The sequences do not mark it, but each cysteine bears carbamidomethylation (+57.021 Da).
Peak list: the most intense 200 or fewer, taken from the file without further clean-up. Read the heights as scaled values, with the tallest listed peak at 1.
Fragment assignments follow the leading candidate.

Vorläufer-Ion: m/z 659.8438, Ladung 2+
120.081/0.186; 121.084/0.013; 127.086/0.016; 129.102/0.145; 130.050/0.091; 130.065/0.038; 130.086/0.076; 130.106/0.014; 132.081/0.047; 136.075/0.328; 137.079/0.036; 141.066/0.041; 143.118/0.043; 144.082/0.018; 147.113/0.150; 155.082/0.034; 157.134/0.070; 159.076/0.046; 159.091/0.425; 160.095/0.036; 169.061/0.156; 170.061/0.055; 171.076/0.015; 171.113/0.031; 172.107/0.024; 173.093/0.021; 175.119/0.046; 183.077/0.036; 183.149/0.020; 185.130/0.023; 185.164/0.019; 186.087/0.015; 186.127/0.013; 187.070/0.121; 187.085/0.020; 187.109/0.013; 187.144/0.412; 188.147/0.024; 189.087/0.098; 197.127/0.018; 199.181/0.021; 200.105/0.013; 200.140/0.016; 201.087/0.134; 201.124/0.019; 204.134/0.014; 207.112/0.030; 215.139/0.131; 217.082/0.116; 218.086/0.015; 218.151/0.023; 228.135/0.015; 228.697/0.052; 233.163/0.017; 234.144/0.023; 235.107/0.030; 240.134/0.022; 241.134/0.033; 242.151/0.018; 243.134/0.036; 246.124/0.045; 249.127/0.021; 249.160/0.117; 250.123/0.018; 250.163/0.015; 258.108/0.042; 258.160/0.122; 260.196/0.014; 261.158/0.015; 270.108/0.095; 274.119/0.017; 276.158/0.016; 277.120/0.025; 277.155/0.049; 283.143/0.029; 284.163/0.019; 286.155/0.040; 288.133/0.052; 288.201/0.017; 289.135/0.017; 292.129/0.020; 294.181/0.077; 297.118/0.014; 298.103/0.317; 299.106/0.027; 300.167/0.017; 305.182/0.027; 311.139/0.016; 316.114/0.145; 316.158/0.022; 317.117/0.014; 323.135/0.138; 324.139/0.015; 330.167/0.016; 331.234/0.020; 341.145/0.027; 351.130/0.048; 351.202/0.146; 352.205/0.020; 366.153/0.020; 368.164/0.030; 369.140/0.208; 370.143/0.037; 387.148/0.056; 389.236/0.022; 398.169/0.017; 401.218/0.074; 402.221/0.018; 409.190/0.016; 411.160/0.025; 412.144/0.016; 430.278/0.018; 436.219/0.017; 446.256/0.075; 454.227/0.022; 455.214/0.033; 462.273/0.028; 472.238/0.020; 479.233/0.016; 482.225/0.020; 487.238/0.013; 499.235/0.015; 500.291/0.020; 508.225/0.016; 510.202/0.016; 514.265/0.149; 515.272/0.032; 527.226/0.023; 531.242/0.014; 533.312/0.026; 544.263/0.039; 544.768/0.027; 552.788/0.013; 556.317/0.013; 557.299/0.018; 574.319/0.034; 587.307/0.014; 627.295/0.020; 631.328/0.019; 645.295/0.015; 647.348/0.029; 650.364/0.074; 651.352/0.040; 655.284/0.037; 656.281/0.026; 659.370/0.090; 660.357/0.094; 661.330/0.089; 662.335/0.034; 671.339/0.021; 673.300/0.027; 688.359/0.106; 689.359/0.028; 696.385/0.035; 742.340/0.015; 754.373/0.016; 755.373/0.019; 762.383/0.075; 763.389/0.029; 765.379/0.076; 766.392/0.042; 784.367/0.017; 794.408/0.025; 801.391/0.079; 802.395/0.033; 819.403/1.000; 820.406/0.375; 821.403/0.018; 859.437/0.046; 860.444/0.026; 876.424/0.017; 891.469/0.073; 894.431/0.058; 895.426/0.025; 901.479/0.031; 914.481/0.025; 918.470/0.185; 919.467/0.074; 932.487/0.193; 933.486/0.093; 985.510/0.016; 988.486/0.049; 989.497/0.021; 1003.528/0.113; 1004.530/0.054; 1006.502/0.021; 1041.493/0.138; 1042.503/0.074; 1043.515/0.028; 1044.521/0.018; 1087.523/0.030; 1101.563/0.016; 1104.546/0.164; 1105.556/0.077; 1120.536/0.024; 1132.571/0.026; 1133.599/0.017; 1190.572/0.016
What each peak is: y1 +K = 147.11; y2 +E = 276.16; y3 +L = 389.24; y4 +G = 446.26; y5 +Q = 574.32; y6 +N = 688.36; y7 +M = 819.40; y8 +V = 918.47; y9 +W = 1104.55; b2 +TL = 215.14; b3 +W = 401.22; b4 +V = 500.29; b5 +M = 631.33; y1-H2O = 129.10; y1-NH3 = 130.09; y5-NH3 = 557.30; y6-NH3 = 671.34; y7-H2O = 801.39; y9-NH3 = 1087.52; y9-NH3^2 = 544.26; b2-H2O = 197.13; a2 = 187.14; imm(W) = 159.09; imm(W) isotope = 160.10; a2 isotope = 188.15; b3 isotope = 402.22; y9-NH3^2 isotope = 544.77; y6 isotope = 689.36; y7-H2O isotope = 802.40; y7 isotope = 820.41; y7 2nd isotope = 821.40; y8 isotope = 919.47; y9 isotope = 1105.56
Putative peptide: TLWVMNQGLEK (confidence 99%)
Mods: none; Matched intensity: 35%; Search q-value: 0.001; Measured neutral mass: 1317.673 Da

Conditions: Digestion: trypsin. These are HCD spectra acquired on Q Exactive HF.